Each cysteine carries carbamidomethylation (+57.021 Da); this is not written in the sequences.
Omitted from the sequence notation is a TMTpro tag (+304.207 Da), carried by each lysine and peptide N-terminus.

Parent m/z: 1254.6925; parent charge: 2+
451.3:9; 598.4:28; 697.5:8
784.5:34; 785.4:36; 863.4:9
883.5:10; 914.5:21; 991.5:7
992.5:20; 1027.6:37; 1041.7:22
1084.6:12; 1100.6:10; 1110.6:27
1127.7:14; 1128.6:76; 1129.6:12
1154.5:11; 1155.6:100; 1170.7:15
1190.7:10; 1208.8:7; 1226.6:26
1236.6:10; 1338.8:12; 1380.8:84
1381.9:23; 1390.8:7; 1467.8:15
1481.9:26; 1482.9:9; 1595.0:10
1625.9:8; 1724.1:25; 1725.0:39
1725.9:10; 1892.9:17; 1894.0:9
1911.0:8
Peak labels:
- y1, 451.3
- y2, 598.4
- y3, 697.5
- y4, 784.5
- b4, 785.4
- y5, 883.5
- b5, 914.5
- b6, 1027.6
- y7, 1041.7
- a7, 1100.6
- b7-H2O, 1110.6
- b7, 1128.6
- b7 isotope, 1129.6
- y8, 1170.7
- b9, 1338.8
- y10, 1380.8
- y10 isotope, 1381.9
- b10, 1467.8
- y11, 1481.9
- y11 isotope, 1482.9
- y12, 1595.0
- b12, 1625.9
- y13, 1724.1
- b13, 1725.0
- b13 isotope, 1725.9
- b15-H2O, 1892.9
- b15-H2O isotope, 1894.0
- b15, 1911.0
Assignment: TYTDELTPIESAVSVFK (very strong)
Modified residues: only the fixed ones | Chemical formula: C102[13C]14H184N20[15N]4O36 | Monoisotopic mass: 2507.3656 Da | Precursor mass error: +1.9 ppm | Share of listed intensity explained: 73% | Bond coverage: 11 of 16 | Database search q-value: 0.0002 | Observed mass: 2507.370 Da | Residues the ladder does not order: T1-D4, P8-I9, S11-A12

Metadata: Sample species: Homo sapiens. Sample conditions: material: retina (macular punch inferior to fovea); mixed in multiplex: post-mortem interval 12 h and 18 h, 7 donors; fraction: high pH fraction 29% acetonitrile. Cleavage enzyme: trypsin. Acquired on Orbitrap Eclipse with CID. Expect fragment mass errors of up to 0.5 m/z.